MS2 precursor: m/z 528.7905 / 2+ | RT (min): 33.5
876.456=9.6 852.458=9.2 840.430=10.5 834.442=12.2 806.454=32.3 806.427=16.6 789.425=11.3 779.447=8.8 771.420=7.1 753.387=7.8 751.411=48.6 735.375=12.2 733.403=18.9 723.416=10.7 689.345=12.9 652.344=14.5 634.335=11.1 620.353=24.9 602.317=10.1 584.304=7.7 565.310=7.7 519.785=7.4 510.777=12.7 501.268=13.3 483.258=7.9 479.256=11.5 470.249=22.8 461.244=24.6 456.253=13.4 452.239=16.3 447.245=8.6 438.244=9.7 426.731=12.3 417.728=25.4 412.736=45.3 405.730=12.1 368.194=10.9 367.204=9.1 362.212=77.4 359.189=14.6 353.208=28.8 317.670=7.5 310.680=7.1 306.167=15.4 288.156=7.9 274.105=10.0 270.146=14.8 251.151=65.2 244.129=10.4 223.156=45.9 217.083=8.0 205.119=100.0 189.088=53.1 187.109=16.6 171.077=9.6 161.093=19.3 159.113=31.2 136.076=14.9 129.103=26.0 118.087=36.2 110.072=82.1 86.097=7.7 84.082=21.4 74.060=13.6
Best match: HLKEGSVTSV, probability 0.99
Chemical formula: C45H77N13O16; Mass error: +5.0 ppm; Share of listed intensity explained: 59%; Bonds covered: 6 of 9; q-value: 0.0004; Neutral mass: 1055.566 Da
Annotated peaks:
74.060 → T immonium
84.082 → K-NH3 immonium
86.097 → L/I immonium
110.072 → H immonium
118.087 → y1
161.093 → int TS-CO
171.077 → int TS-H2O
187.109 → y2-H2O
189.088 → int TS
205.119 → y2
223.156 → a2
244.129 → int GSV
251.151 → b2
274.105 → int EGS
288.156 → y3-H2O
306.167 → y3
317.670 → b6-H2O^2
367.204 → b7-H2O^2
417.728 → b8-H2O^2
426.731 → b8^2
461.244 → b9-H2O^2
470.249 → b9^2
519.785 → precursor-H2O^2
565.310 → b5
634.335 → b6-H2O
652.344 → b6
723.416 → a7
733.403 → b7-H2O
751.411 → b7
806.427 → y8
834.442 → b8-H2O
852.458 → b8

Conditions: Taxon: Homo sapiens. Experimental condition: extract: MHC class I immunoprecipitated peptides. Proteolytic digestion was not part of the sample preparation. Instrument for these spectra: orbitrap.